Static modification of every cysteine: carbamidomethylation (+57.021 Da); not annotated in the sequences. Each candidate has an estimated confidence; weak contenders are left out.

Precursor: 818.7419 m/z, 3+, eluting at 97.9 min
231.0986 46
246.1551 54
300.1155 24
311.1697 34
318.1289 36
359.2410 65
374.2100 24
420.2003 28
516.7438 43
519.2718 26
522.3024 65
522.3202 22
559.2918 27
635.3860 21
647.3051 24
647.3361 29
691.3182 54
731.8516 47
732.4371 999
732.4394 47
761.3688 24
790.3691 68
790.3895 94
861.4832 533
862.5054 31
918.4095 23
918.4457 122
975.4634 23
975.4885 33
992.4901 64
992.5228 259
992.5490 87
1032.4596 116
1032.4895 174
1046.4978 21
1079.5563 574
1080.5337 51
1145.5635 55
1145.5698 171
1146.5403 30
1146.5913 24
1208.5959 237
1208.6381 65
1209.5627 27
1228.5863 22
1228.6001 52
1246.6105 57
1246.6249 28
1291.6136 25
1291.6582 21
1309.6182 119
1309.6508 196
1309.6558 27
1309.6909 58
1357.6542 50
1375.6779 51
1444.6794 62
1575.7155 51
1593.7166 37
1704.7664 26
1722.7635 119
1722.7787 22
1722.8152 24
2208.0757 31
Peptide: GDVPHNAVQGGITESMEPLYIAR
Assignment confidence: 0.99
Not ruled out: none in contention
Share of listed intensity explained: 59%
Bonds covered: 15 of 22
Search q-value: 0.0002
Species: Fasciola hepatica
Measured neutral mass: 2453.204 Da
Order not shown by the fragments: G1-A7, A22-R23
Marked peaks:
internal TE 231.10
y2 246.16
internal TES 318.13
y3 359.24
internal PLY 374.21
internal PHNA 420.20
b11^2+ 516.74
y4 522.30
y5 635.39
b7 691.32
b15^2+ 731.85
y6 732.44
b8 790.39
y7 861.48
b9 918.45
b10 975.46
y8-17 975.49
y8 992.52
b11 1032.49
y9 1079.56
b12 1145.57
y10 1208.60
b13-18 1228.60
b13 1246.61
y11 1309.65
b14-18 1357.65
b14 1375.68
b15-18 1444.68
b16-18 1575.72
b16 1593.72
b17-18 1704.77
b17 1722.78

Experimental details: The biological material was derived from Fasciola hepatica. Conditions of this sample: material: extracellular vesicles from excretory-secretory products; time: adult stage, 5 h culture; extract: gravity flow dialysis isolation. The digest was prepared with trypsin.